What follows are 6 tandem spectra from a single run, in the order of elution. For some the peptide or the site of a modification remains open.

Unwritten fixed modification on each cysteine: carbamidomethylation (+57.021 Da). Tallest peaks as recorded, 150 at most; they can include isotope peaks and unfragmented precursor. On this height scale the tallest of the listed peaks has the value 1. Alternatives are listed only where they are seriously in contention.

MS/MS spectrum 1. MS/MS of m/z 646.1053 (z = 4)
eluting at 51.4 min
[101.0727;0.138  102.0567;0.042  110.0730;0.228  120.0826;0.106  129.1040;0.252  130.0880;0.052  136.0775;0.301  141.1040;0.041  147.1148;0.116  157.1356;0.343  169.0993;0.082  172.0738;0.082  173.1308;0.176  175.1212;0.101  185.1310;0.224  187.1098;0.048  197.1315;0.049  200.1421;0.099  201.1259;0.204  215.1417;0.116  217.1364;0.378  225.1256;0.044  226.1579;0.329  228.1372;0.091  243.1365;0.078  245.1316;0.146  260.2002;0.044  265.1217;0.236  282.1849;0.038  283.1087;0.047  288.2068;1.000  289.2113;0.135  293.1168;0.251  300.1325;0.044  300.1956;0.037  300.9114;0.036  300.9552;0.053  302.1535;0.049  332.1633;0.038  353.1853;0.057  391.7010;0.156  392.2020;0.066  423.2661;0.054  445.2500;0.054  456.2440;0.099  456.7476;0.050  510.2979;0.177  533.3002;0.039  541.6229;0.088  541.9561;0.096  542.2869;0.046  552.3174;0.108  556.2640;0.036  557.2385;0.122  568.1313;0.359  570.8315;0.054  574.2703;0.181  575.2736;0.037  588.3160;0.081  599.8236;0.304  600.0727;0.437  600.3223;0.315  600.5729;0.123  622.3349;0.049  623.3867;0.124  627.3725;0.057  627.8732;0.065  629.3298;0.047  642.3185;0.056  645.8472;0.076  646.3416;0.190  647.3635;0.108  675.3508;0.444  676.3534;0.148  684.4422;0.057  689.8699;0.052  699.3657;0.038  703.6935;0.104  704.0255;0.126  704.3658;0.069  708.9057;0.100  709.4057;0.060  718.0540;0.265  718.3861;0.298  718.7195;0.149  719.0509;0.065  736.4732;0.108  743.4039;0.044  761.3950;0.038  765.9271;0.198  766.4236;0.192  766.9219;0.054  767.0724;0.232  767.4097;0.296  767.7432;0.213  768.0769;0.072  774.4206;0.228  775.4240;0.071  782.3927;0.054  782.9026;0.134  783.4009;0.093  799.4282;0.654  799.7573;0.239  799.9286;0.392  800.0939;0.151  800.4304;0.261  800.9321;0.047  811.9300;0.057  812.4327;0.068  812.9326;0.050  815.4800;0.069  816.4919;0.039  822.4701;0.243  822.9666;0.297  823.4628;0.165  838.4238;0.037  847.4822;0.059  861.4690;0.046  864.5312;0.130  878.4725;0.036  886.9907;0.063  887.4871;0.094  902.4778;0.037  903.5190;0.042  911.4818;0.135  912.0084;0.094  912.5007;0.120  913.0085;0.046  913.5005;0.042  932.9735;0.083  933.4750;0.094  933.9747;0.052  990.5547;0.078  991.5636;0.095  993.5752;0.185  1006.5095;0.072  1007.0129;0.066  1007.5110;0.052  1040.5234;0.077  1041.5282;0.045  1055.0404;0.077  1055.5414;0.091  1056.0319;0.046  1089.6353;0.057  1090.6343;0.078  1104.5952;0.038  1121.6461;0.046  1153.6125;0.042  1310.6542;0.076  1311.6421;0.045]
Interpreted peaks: y1 at 175.12 | y2 at 288.21 | y5 at 588.32 | y6 at 675.35 | y7 at 774.42 | y8 at 911.48 | y8^2+ at 456.24 | y9 at 1040.52 | y10 at 1153.61 | y14^2+ at 799.43 | y16^2+ at 912.01 | y20^3+ at 718.05 | y21^3+ at 767.07 | y22^4+ at 599.82 | b2 at 185.13 | b3 at 282.18 | b9-NH3 at 838.42 | a2 at 157.14 | internal PFG at 302.15 | internal PSF at 332.16 | internal PSFL at 445.25 | internal PFGTGN at 574.27 | immonium Q at 101.07 | immonium E at 102.06 | immonium H at 110.07 | immonium F at 120.08 | y2 isotope at 289.21 | y8^2+ isotope at 456.75 | internal PFGTGN isotope at 575.27 | y22^4+ isotope at 600.07 | y22^4+ 2nd isotope at 600.32 | y22^4+ 3rd isotope at 600.57 | y6 isotope at 676.35 | y20^3+ isotope at 718.39 | y20^3+ 2nd isotope at 718.72 | y20^3+ 3rd isotope at 719.05 | y21^3+ isotope at 767.41 | y21^3+ 2nd isotope at 767.74 | y21^3+ 3rd isotope at 768.08 | y7 isotope at 775.42 | y14^2+ isotope at 799.93 | y14^2+ 2nd isotope at 800.43 | y14^2+ 3rd isotope at 800.93 | y9 isotope at 1041.53
Ranking:
#1 LAPFGTGNPKPSFLIEHVSGQDIR isolated at M+1: 98%
Chemical formula: C117H182N32O34 | Protein: Single-stranded-DNA-specific exonuclease RecJ (recJ, A0AAW9JRD0)

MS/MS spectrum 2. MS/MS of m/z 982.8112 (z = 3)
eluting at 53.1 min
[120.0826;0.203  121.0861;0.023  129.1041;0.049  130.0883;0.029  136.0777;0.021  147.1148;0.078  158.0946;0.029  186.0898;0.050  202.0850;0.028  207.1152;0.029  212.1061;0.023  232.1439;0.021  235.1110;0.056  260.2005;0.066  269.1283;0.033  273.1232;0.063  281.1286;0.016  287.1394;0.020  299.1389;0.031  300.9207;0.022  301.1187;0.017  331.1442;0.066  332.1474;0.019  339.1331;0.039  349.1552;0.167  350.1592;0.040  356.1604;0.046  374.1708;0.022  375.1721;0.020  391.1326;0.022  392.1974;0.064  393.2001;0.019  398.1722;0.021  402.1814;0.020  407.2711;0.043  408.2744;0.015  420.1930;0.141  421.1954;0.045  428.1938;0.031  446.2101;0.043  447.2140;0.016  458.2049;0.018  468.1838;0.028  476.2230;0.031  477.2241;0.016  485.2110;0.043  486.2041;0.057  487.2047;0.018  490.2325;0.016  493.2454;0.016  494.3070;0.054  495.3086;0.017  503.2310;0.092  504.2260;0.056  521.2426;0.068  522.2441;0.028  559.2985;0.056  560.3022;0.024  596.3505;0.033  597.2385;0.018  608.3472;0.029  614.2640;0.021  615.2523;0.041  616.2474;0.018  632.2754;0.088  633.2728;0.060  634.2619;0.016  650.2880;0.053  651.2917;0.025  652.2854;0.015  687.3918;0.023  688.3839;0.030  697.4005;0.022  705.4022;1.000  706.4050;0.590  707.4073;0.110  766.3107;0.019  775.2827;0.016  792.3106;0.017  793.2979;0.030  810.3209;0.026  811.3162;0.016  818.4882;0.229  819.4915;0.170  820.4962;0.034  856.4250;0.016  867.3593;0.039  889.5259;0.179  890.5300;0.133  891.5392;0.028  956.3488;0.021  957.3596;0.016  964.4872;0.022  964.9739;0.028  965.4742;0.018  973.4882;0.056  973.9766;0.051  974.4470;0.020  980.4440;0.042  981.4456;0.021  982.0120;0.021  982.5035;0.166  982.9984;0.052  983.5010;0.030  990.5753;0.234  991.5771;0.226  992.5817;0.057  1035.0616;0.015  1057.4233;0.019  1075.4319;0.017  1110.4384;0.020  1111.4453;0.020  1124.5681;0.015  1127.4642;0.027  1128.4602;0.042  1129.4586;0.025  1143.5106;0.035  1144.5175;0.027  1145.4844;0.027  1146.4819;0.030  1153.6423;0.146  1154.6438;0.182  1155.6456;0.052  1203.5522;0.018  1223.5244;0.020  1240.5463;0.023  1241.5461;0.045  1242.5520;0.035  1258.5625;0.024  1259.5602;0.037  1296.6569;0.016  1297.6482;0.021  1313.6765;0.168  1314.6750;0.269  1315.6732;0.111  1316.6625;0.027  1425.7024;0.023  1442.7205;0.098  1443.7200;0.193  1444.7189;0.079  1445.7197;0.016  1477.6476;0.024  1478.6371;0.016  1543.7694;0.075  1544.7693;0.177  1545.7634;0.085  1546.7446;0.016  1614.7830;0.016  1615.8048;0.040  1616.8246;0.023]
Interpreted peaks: y2 at 232.14 | y4 at 490.23 | y6 at 766.31 | y7 at 867.36 | y8 at 980.44 | y9 at 1143.51 | y12 at 1477.65 | b6 at 596.35 | b7 at 697.40 | b11 at 1124.57 | y1-NH3 at 158.09 | b18-H2O^2+ at 973.98 | immonium Y at 136.08 | y8 isotope at 981.45 | y9 isotope at 1144.52
Ranking:
#1 DGKPVVTPSQDMVLGNYYLTM[Oxidation]EEEGR isolated at M+2: 85%
Chemical formula: C126H198N32O45S2 | Protein: DNA-directed RNA polymerase subunit beta' (rpoC, A0AAW9JXY1)

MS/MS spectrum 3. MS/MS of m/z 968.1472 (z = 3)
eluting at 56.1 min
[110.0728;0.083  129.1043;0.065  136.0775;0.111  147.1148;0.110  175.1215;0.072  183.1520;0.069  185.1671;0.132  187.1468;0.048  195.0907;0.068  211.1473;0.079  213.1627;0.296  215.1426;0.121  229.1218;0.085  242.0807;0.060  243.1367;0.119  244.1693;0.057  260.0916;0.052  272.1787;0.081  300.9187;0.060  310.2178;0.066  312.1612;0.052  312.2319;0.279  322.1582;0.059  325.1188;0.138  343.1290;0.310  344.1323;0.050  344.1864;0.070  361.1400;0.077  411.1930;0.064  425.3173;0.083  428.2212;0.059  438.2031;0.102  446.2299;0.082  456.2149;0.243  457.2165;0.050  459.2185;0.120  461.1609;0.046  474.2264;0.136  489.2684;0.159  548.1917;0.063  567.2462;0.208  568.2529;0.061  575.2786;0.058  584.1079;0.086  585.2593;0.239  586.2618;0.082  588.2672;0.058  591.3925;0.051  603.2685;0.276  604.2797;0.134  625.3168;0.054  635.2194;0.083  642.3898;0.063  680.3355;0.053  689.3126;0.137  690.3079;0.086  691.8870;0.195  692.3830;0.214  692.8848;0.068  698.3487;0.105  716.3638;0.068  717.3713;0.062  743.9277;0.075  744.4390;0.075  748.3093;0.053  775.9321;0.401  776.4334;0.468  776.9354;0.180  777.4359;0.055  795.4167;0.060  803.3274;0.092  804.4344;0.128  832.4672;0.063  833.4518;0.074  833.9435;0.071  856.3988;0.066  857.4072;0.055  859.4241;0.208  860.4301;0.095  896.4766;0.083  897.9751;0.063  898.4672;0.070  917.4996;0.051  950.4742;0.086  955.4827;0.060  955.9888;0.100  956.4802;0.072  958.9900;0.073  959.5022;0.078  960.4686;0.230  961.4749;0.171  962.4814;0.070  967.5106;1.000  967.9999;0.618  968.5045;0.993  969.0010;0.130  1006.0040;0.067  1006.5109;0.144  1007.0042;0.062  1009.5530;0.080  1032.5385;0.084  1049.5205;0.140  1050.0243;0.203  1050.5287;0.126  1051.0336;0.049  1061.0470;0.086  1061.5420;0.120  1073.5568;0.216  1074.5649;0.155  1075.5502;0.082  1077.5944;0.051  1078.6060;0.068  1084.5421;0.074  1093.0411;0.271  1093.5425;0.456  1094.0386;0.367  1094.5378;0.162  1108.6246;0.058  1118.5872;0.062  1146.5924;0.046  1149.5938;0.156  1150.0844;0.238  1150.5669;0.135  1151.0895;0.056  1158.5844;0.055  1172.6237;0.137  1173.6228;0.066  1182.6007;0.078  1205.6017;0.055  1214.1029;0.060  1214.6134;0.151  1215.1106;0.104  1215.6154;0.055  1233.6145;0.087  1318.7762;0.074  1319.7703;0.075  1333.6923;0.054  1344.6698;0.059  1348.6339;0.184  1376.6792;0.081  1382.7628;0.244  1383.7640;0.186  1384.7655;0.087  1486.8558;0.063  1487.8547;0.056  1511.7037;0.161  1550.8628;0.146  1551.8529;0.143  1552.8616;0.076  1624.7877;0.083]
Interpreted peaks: y1 at 175.12 | y2 at 322.16 | y3 at 459.22 | y4 at 588.27 | y5 at 689.31 | y7 at 859.42 | y8 at 960.47 | y9 at 1073.56 | y10 at 1172.62 | y12 at 1382.76 | y12^2+ at 691.89 | y14 at 1550.86 | y14^2+ at 775.93 | y15^2+ at 833.45 | y16^2+ at 897.98 | y17^2+ at 955.48 | y18^2+ at 1006.00 | y19^2+ at 1049.52 | y20^2+ at 1093.04 | y21^2+ at 1149.59 | y22^2+ at 1214.10 | b3 at 260.09 | b4 at 361.14 | b5 at 474.23 | b6 at 603.27 | y5-CH4SO at 625.32 | y7-CH4SO at 795.42 | y8-CH4SO at 896.48 | y9-CH4SO at 1009.55 | y10-CH4SO at 1108.62 | y14-CH4SO at 1486.86 | y14-CH4SO^2+ at 743.93 | y20-CH4SO^2+ at 1061.05 | y22-NH3^2+ at 1205.60 | b3-H2O at 242.08 | b4-H2O at 343.13 | b5-H2O at 456.21 | b6-H2O at 585.26 | b7-H2O at 698.35 | a5 at 446.23 | a6 at 575.28 | internal PIV at 310.22 | internal TLE at 344.19 | internal TDED at 461.16 | internal PAPIVL at 591.39 | immonium H at 110.07 | b4-H2O isotope at 344.13 | b5-H2O isotope at 457.22 | b6-H2O isotope at 586.26 | y12^2+ isotope at 692.38 | y12^2+ 2nd isotope at 692.88 | y14^2+ isotope at 776.43 | y14^2+ 2nd isotope at 776.94 | y14^2+ 3rd isotope at 777.44 | y7 isotope at 860.43 | y17^2+ isotope at 955.99 | y8 isotope at 961.47 | y8 2nd isotope at 962.48 | y18^2+ isotope at 1006.51 | y18^2+ 2nd isotope at 1007.00 | y19^2+ isotope at 1050.02 | y19^2+ 2nd isotope at 1050.53 | y19^2+ 3rd isotope at 1051.03 | y20-CH4SO^2+ isotope at 1061.54 | y9 isotope at 1074.56 | y20^2+ isotope at 1093.54 | y20^2+ 2nd isotope at 1094.04 | y20^2+ 3rd isotope at 1094.54 | y10 isotope at 1173.62 | y22^2+ isotope at 1214.61 | y22^2+ 2nd isotope at 1215.11 | y22^2+ 3rd isotope at 1215.62 | y12 isotope at 1383.76 | y12 2nd isotope at 1384.77 | y14-CH4SO isotope at 1487.85 | y14 isotope at 1551.85 | y14 2nd isotope at 1552.86
Ranking:
#1 DGSTLEISSTDEDPAPIVLTGITEHM[Oxidation]R isolated at M+2: 99%
Chemical formula: C121H198N32O48S | Protein: Hydroxymethylglutaryl-CoA synthase (RAK27_11100, A0AAW9K688)

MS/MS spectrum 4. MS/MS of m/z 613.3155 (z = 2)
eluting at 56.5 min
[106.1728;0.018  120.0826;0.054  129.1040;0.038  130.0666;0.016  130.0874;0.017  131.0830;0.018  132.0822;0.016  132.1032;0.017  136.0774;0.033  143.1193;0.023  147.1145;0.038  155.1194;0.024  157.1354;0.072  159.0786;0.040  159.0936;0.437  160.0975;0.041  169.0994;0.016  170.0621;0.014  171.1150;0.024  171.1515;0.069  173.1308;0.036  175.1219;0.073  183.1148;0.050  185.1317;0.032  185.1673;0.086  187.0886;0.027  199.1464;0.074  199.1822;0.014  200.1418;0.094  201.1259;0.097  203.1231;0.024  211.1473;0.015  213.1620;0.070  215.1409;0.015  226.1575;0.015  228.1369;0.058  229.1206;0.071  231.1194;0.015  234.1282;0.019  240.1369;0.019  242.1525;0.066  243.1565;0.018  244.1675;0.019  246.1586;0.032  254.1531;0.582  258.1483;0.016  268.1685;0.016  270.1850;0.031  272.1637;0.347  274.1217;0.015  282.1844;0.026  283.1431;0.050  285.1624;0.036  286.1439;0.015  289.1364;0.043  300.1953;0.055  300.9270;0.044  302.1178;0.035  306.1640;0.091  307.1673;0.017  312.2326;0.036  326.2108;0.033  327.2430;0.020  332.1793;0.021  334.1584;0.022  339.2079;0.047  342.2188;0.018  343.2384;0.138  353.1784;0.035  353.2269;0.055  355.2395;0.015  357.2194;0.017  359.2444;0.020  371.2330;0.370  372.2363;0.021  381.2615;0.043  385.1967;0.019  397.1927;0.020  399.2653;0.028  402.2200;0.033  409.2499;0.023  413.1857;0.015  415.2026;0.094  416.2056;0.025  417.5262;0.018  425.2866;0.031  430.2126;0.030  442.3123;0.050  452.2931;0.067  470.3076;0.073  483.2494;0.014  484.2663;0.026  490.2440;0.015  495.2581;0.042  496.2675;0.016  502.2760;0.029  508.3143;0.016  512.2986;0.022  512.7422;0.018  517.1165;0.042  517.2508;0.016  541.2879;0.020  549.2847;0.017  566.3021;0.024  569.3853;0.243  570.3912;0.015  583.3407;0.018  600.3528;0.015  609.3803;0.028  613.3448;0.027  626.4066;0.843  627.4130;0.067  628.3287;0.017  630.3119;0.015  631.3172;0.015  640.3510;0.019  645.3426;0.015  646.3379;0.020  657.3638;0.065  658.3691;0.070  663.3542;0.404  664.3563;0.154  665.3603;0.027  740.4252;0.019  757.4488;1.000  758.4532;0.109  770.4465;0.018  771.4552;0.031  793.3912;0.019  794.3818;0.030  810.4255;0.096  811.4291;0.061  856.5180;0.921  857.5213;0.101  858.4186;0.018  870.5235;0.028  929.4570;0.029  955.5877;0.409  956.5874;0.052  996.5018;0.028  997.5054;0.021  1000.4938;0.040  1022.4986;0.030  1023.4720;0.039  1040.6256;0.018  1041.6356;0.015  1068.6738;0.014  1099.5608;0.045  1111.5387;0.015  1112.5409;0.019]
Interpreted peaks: y1 at 147.11 | y4 at 495.26 | y5 at 566.30 | y6 at 663.35 | y6^2+ at 332.18 | y7 at 810.43 | y8 at 996.50 | y9 at 1111.54 | b2 at 229.12 | b3 at 415.20 | y1-H2O at 129.10 | y1-NH3 at 130.09 | y6-H2O at 645.34 | y7-NH3 at 793.39 | y8-NH3^2+ at 490.24 | b3-H2O at 397.19 | a2 at 201.13 | immonium F at 120.08 | immonium W at 159.09 | immonium W isotope at 160.10 | b3 isotope at 416.21 | y6 isotope at 664.36 | y6 2nd isotope at 665.36 | y7 isotope at 811.43 | y8 isotope at 997.51 | y9 isotope at 1112.54
Ranking:
#1 LDWFPANFSK isolated at M+1: 80%

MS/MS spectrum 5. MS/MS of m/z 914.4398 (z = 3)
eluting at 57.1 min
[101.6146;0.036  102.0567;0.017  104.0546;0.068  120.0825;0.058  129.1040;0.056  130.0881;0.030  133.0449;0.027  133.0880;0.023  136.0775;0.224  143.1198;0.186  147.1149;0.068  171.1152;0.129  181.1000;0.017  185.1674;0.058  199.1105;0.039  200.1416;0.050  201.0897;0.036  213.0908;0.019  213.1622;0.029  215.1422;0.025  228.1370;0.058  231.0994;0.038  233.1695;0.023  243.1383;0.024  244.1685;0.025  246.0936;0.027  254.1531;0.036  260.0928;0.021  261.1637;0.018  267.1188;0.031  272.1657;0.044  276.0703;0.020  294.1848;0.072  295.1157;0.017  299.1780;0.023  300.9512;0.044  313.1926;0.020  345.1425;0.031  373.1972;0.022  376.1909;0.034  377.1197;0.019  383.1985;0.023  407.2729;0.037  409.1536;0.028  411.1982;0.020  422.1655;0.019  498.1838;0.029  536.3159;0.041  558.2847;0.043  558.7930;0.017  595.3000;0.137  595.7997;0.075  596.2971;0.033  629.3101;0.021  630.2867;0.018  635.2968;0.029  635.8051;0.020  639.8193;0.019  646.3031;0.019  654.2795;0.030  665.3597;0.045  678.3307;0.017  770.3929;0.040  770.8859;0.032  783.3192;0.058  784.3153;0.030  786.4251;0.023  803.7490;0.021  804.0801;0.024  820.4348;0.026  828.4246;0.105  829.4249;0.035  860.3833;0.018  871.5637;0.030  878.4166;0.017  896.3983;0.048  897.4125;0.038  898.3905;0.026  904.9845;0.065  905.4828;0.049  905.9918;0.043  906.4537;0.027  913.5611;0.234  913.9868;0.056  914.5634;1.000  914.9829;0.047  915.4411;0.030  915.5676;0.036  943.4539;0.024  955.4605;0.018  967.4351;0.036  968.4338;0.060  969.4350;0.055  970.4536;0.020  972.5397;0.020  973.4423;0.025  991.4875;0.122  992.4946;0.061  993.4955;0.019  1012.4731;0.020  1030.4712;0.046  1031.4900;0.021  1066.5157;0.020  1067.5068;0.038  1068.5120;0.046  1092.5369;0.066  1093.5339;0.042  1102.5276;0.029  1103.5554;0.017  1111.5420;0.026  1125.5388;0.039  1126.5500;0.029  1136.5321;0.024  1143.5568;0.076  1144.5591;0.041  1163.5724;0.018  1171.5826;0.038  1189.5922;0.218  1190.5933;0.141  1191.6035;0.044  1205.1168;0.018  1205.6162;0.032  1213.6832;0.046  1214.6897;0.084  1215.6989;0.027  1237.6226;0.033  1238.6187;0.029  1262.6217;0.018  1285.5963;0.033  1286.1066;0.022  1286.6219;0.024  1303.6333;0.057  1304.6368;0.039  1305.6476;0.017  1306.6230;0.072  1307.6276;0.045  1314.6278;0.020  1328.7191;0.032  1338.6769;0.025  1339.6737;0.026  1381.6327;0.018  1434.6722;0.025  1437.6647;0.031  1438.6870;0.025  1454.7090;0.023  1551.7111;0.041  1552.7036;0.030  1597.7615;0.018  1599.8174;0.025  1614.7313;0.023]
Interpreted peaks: y1 at 147.11 | y2 at 294.18 | y3 at 407.27 | y4 at 536.32 | y5 at 665.36 | y6 at 828.42 | y7 at 991.49 | y8 at 1092.54 | y9 at 1189.59 | y9^2+ at 595.30 | y10 at 1303.63 | y11 at 1434.67 | y21^2+ at 1285.60 | b2 at 171.12 | b3 at 272.17 | b10 at 1030.47 | b11 at 1143.56 | b12 at 1306.62 | b13 at 1437.66 | b14 at 1551.71 | y1-H2O at 129.10 | y1-NH3 at 130.09 | y9-H2O at 1171.58 | b3-H2O at 254.15 | b4-H2O at 383.20 | b11-H2O at 1125.54 | a2 at 143.12 | a3 at 244.17 | internal PT-H2O at 181.10 | internal PT at 199.11 | internal TE-H2O at 213.09 | internal IT at 215.14 | internal TE at 231.10 | internal IF-CO at 233.17 | internal EI at 243.14 | internal MN at 246.09 | internal IF at 261.16 | internal YM-CO at 267.12 | internal YM at 295.12 | internal TEN at 345.14 | immonium E at 102.06 | immonium M at 104.05 | immonium F at 120.08 | immonium Y at 136.08 | y9^2+ isotope at 595.80 | y9^2+ 2nd isotope at 596.30 | y6 isotope at 829.42 | y7 isotope at 992.49 | y7 2nd isotope at 993.50 | y8 isotope at 1093.53 | b11-H2O isotope at 1126.55 | b11 isotope at 1144.56 | y9 isotope at 1190.59 | y9 2nd isotope at 1191.60 | y21^2+ isotope at 1286.11 | y10 isotope at 1304.64 | y10 2nd isotope at 1305.65 | b12 isotope at 1307.63 | b14 isotope at 1552.70
Ranking:
#1 GITENYAGHSIYMNPTYYEEIFK isolated at M+1: 99%
Chemical formula: C126H178N28O39S | Protein: FtsX-like permease family protein (RAK27_01070, A0AAW9K4I5)

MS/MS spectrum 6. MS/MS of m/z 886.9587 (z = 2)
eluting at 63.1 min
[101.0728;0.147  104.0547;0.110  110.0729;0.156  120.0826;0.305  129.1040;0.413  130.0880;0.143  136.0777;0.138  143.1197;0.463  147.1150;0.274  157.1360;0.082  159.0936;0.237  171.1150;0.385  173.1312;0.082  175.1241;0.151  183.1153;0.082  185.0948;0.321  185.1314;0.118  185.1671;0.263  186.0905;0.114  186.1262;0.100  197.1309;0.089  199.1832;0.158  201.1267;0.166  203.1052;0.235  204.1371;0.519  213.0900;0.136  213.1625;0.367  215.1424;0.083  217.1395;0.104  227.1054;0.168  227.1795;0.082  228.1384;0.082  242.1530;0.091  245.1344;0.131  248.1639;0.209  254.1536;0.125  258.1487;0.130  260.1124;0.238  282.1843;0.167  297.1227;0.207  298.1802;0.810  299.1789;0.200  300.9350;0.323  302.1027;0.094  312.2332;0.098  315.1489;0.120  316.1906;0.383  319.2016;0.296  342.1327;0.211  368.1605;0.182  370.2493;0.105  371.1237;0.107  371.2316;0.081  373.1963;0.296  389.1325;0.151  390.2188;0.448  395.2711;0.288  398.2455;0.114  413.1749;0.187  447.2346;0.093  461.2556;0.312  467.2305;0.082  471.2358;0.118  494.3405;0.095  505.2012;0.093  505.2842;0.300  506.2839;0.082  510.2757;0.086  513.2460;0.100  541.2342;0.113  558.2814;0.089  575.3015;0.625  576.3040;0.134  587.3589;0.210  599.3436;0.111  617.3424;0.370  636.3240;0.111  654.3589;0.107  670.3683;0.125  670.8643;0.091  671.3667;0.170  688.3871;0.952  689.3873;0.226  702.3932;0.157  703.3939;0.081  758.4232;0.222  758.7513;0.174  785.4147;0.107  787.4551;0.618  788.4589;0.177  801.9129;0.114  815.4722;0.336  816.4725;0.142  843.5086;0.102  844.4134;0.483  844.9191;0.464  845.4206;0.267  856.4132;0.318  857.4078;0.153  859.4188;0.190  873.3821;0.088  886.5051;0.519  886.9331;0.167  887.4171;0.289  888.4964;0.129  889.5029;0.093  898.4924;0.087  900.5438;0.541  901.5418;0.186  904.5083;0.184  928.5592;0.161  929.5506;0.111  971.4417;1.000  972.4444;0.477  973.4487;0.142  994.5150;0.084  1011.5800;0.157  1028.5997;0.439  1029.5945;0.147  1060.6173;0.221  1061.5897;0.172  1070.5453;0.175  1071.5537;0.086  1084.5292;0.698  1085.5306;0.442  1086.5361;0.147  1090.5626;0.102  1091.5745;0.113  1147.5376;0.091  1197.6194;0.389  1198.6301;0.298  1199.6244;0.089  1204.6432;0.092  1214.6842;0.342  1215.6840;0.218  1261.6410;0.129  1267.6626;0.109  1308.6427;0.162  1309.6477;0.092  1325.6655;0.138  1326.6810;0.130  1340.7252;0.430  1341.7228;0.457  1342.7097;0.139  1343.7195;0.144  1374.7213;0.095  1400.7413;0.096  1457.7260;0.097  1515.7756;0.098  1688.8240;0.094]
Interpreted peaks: y1 at 147.12 | y2 at 248.16 | y3 at 319.20 | y4 at 505.28 | y5 at 636.32 | y7 at 856.41 | y8 at 971.44 | y9 at 1084.53 | y10 at 1197.62 | y11 at 1325.67 | b2 at 203.11 | b3 at 316.19 | b4 at 447.23 | y1-H2O at 129.10 | y1-NH3 at 130.09 | y11-NH3 at 1308.64 | b2-H2O at 185.09 | b3-H2O at 298.18 | b6-H2O at 670.37 | internal LMQ at 373.20 | immonium Q at 101.07 | immonium M at 104.05 | immonium Y at 136.08 | immonium W at 159.09 | y4 isotope at 506.28 | b6-H2O isotope at 671.37 | y8 isotope at 972.44 | y8 2nd isotope at 973.45 | y9 isotope at 1085.53 | y9 2nd isotope at 1086.54 | y10 isotope at 1198.63 | y10 2nd isotope at 1199.62 | y11-NH3 isotope at 1309.65
Ranking:
#1 TTLMQLIN[Deamidated]GYMWATK isolated at M+1: 90%
Chemical formula: C80H126N18O23S2 | Protein: ABC transporter ATP-binding protein (RAK27_10870, A0AAW9K096)

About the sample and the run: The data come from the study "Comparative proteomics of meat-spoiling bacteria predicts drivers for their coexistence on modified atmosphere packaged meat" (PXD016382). Sample details: material: bacterial cells; medium: meat simulation medium; time: exponential growth phase. The peptides result from digestion with trypsin. For these measurements the instrument was Q Exactive HF-X and fragmentation was done by HCD.